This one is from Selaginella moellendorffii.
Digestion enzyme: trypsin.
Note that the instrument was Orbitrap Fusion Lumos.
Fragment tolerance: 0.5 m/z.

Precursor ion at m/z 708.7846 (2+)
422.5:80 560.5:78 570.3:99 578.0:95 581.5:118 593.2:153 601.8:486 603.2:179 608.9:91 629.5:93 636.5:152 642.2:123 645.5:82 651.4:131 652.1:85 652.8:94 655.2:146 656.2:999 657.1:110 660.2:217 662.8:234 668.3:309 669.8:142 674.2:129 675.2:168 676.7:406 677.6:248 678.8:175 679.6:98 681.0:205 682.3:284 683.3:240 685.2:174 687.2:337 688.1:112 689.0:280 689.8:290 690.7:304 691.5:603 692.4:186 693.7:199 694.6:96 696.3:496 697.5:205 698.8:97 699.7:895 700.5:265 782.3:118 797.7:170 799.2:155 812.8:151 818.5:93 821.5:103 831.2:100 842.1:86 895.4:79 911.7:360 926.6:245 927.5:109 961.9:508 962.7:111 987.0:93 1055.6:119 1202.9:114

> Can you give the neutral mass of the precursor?
Applying (m/z − 1.00728) × 2 yields 1415.555 Da.

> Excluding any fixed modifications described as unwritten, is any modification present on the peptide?
Yes, specifically oxidation on M3 and oxidation on M11.

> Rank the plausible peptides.
TLM[Oxidation]EEESGSDM[Oxidation]R - very strong

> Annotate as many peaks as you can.
m/z 699.7: parent-H2O++
m/z 601.8: y10++
m/z 668.3: y6
m/z 1055.6: y9